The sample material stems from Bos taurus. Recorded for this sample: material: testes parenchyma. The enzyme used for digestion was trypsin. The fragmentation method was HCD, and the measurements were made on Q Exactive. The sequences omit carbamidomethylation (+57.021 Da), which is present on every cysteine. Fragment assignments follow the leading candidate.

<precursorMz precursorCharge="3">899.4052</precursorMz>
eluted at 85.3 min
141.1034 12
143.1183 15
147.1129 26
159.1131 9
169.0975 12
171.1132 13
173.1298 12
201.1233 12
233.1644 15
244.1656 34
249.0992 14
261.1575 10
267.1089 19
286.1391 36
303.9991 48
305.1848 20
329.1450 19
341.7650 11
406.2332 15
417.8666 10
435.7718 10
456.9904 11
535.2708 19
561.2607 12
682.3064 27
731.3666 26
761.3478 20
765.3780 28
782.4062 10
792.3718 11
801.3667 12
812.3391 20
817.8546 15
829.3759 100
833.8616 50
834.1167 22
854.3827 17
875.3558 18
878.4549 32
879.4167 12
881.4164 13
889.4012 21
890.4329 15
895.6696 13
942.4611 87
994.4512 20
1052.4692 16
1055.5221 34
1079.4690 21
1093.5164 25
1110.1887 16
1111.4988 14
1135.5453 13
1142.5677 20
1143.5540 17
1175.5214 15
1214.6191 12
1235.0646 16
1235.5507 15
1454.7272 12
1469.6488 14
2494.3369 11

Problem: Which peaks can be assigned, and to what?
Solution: 147.1129 y1 +K, 305.1848 y3 +SA, 406.2332 y4 +T, 535.2708 y5 +E, 682.3064 y6 +M[Oxidation], 829.3759 y7 +F, 942.4611 y8 +L, 1142.5677 y10 +SL, 171.1132 b2 +AV, 286.1391 b3 +D, 561.2607 b5 +FQ, 761.3478 b7 +EA, 889.4012 b8 +Q, 201.1233 y2-NH3, 765.3780 y7-CH4SO, 812.3391 y7-NH3, 1469.6488 y13-NH3, 143.1183 a2, 329.1450 internal QEA

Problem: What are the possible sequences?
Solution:
1) AVDFQEAQSYADDNSLLFM[Oxidation]ETSAK: 99%

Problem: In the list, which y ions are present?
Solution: y1, y3, y4, y5, y6, y7, y8 and y10.

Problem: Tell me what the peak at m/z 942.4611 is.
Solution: m/z 942.4611 is due to y8, that is, the last 8 residues (LFMETSAK), charge 1+.

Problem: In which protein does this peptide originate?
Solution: Ras-related protein Rab-5A (RAB5A, Q0IIG7), residues 142 to 165.